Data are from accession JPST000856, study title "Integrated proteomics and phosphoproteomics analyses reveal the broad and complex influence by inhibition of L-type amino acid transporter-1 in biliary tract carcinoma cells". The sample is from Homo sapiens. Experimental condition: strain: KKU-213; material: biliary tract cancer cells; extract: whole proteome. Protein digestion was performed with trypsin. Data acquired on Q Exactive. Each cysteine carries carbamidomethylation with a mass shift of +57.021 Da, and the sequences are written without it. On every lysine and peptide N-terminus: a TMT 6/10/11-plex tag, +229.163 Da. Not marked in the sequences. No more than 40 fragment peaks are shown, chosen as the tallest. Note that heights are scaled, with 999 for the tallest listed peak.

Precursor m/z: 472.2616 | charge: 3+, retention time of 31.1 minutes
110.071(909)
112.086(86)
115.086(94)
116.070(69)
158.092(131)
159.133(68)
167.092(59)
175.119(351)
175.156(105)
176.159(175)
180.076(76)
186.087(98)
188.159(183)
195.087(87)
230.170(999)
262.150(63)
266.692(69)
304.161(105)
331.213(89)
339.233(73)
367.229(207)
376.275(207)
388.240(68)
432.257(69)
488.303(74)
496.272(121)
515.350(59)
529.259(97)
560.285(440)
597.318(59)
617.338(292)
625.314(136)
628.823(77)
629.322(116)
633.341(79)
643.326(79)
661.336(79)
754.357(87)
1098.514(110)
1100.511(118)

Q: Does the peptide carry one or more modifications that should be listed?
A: None to report.

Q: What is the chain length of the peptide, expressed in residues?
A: 7 residues long.

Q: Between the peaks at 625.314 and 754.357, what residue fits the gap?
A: The residue mass of glutamate (E) is 129.043, which matches the gap of 129.043.

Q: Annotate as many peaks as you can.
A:
376.28 → y1 +K
266.69 → y2^2 +R
331.21 → y3^2 +E
367.23 → b1 +H
496.27 → b2 +E
625.31 → b3 +E
754.36 → b4 +E
515.35 → y2-17
339.23 → a1
597.32 → a3
110.07 → immonium H
112.09 → immonium R-17
230.17 → cleaved tag

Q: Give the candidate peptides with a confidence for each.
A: HEEEERK
Probability: 99%
Other contenders: none
Probably mixed in: SAGDTHGQVGTR (3+, m/z 472.25): y1 175.12, b2 388.24, y4 432.26, b4 560.29, y6 617.34, b5 661.34